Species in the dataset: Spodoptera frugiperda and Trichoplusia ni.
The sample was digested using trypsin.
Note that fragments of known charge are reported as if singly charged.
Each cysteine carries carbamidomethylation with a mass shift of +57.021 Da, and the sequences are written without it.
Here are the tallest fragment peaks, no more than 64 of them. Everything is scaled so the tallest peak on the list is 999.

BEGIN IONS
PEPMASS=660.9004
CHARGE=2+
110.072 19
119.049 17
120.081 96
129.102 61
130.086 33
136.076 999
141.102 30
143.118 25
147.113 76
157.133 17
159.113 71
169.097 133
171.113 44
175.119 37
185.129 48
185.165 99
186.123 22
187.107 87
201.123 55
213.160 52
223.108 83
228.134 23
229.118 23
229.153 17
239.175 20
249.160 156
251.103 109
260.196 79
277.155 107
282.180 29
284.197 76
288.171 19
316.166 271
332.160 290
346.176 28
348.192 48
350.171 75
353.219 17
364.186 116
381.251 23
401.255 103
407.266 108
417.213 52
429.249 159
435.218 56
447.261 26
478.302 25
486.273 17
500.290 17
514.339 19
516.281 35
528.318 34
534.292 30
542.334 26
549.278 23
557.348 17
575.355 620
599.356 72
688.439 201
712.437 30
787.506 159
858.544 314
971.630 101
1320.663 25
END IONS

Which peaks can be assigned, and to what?
120.081 is imm(F), 129.102 is y1-H2O, 130.086 is y1-NH3, 136.076 is imm(Y), 143.118 is internal-AV-CO, 147.113 is y1, 157.133 is internal-LA-CO, 159.113 is a2, 169.097 is b2-H2O, 171.113 is internal-AV, 185.129 is internal-LA, 185.165 is internal-VL-CO, 187.107 is b2, 213.160 is internal-VL, 223.108 is internal-SY-CO, 249.160 is internal-YL-CO, 251.103 is internal-SY, 260.196 is y2, 277.155 is internal-YL, 282.180 is internal-LPA, 284.197 is internal-LAV, 316.166 is internal-PAF, 332.160 is b3-H2O, 346.176 is internal-SYL-H2O, 348.192 is internal-YLA, 350.171 is b3, 364.186 is internal-SYL, 381.251 is internal-AVLP, 407.266 is y3, 429.249 is internal-LPAF, 447.261 is internal-YLAV, 478.302 is y4, 516.281 is b5-H2O, 534.292 is b5, 575.355 is y5, 688.439 is y6, 787.506 is y7, 858.544 is y8, 971.630 is y9

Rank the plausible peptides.
VSYLAVLPAFLK
Estimated probability: 0.99
Competing matches: none in contention

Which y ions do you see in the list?
y1, y2, y3, y4, y5, y6, y7, y8 and y9.

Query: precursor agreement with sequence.
We calculate m/z 660.8999, so the error is +0.7 ppm.

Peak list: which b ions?
b2, b3 and b5.

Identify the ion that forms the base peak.
Ion imm(Y) is the peak at m/z 136.076: the immonium ion of tyrosine.